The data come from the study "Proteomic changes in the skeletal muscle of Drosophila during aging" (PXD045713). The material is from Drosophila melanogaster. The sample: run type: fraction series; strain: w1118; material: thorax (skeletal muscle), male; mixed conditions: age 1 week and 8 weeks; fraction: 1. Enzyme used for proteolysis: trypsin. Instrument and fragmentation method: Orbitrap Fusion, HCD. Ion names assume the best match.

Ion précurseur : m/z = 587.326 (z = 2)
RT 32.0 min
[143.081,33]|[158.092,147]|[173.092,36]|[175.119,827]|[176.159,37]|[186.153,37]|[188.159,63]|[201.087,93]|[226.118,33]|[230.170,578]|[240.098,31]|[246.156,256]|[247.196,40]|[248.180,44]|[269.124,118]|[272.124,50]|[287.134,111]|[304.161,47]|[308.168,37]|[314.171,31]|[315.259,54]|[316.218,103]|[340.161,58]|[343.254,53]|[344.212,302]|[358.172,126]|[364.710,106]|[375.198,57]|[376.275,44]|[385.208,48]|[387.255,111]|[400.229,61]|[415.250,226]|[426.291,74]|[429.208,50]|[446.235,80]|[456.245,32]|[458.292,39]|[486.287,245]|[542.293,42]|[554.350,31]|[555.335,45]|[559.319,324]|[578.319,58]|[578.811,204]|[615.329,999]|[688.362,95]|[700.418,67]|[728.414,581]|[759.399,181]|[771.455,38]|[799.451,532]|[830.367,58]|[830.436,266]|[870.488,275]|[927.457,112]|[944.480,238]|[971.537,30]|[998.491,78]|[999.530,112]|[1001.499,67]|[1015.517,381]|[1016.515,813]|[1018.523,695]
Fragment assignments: 175.119 -> y1; 304.161 -> y2; 375.198 -> y3; 446.235 -> y4; 559.319 -> y5; 688.362 -> y6; 759.399 -> y7; 830.436 -> y8; 344.212 -> b1; 415.250 -> b2; 486.287 -> b3; 615.329 -> b4; 728.414 -> b5; 799.451 -> b6; 870.488 -> b7; 999.530 -> b8; 158.092 -> y1-17; 287.134 -> y2-17; 358.172 -> y3-17; 429.208 -> y4-17; 542.293 -> y5-17; 316.218 -> a1; 387.255 -> a2; 458.292 -> a3; 700.418 -> a5; 771.455 -> a6; 971.537 -> a8; 578.319 -> precursor-18^2; 578.811 -> precursor-17^2; 143.081 -> int(AA); 173.092 -> int(AE-28); 201.087 -> int(AE); 272.124 -> int(AAE); 314.171 -> int(AEL); 385.208 -> int(AAEL); 230.170 -> cleaved tag
Hits:
1) (tmt)-NAAELAAER [99%]
Modifications: a TMT 6/10/11-plex tag on the N-terminus
Monoisotopic mass: 1172.6352 Da
Intensity explained: 66%
Bonds covered: 8 of 8
Protein match: Pre-mRNA-splicing factor RBM22 (Dmel\CG14641, Q95RB1)
Measured neutral mass: 1172.637 Da
Residues the ladder does not order: none